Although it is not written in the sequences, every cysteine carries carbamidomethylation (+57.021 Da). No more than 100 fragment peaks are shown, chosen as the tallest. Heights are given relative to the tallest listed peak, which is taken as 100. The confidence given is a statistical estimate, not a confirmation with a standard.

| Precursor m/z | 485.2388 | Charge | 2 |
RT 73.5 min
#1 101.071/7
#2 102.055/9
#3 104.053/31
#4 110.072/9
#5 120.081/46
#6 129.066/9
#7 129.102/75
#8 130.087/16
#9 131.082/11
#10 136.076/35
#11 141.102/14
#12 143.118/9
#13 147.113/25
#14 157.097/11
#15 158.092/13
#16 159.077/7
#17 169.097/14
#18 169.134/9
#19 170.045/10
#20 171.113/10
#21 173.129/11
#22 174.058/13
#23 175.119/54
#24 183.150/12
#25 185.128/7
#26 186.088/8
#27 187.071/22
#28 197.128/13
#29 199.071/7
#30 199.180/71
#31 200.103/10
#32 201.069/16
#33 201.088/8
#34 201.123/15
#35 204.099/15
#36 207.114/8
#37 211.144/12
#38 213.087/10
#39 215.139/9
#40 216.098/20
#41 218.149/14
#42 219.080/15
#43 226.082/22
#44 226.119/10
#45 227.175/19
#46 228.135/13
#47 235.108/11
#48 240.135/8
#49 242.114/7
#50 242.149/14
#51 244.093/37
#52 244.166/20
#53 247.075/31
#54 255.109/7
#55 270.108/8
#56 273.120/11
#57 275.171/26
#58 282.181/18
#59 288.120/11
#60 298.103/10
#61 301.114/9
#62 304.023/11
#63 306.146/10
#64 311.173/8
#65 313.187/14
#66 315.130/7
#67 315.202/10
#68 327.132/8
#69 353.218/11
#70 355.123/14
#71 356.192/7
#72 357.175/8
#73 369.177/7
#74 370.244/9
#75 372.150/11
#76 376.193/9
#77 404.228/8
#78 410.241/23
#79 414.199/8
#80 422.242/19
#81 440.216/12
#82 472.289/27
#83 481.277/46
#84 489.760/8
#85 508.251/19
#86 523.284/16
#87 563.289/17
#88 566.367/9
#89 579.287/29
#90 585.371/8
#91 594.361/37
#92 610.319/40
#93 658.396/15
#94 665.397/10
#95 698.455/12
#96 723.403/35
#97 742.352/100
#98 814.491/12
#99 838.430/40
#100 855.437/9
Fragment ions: 147.113 = y1 +K; 218.149 = y2 +A; 275.171 = y3 +G; 422.242 = y4 +F; 523.284 = y5 +T; 610.319 = y6 +S; 723.403 = y7 +L; 838.430 = y8 +D; 247.075 = b2 +MD; 129.102 = y1-H2O; 130.087 = y1-NH3; 201.123 = y2-NH3; 404.228 = y4-H2O; 219.080 = a2; 306.146 = int(TFG); 104.053 = imm(M); 120.081 = imm(F)
Leading candidate: MDLSTFGAK
Match confidence: 99%
Modifications: none
Chemical formula: C42H68N10O14S
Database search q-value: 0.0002
Order taken from the database: none

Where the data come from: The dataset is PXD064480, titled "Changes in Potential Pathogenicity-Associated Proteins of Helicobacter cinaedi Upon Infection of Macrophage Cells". Sample origin: Helicobacter cinaedi CCUG 18818 = ATCC BAA-847. The sample: strain: ATCC BAA-847. Digest: trypsin. The measurements were made on Q Exactive HF.